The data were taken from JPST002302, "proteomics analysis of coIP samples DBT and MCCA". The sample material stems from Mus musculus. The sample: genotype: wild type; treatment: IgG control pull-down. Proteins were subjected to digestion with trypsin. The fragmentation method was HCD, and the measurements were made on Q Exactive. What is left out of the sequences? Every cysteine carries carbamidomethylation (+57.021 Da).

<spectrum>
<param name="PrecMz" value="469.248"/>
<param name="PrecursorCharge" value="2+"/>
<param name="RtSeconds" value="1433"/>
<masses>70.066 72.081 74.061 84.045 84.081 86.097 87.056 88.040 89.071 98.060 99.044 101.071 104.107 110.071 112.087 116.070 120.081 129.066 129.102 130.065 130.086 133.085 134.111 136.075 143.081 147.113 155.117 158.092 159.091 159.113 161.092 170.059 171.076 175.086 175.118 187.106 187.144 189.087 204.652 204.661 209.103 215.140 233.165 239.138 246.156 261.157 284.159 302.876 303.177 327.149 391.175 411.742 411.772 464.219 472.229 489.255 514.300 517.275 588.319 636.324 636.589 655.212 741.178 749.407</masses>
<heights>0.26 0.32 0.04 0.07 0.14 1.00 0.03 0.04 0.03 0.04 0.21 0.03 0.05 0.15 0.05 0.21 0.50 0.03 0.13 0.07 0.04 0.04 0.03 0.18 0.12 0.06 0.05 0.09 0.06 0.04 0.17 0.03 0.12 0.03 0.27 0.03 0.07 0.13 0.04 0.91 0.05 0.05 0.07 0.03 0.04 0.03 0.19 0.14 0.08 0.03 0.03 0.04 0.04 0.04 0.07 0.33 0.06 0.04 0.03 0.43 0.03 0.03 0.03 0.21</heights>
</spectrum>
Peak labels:
m/z 175.118: y(1) +R
m/z 246.156: y(2) +A
m/z 303.177: y(3) +G
m/z 489.255: y(4) +W
m/z 636.324: y(5) +F
m/z 749.407: y(6) +L
m/z 189.087: b(2) +ST
m/z 158.092: y(1)-17
m/z 472.229: y(4)-17
m/z 171.076: b(2)-18
m/z 284.159: b(3)-18
m/z 161.092: a(2)
m/z 101.071: internal GA-28
m/z 129.066: internal GA
m/z 187.144: internal TL-28
m/z 215.140: internal TL
m/z 233.165: internal LF-28
m/z 261.157: internal LF
m/z 391.175: internal FWG
m/z 74.061: immonium T
m/z 86.097: immonium L/I
m/z 112.087: immonium R-17
m/z 120.081: immonium F
m/z 159.091: immonium W
Peptide candidates:
1. STLFWGAR (0.99)
Molecular formula: C44H64N12O11
Calculated monoisotopic mass: 936.4818 Da
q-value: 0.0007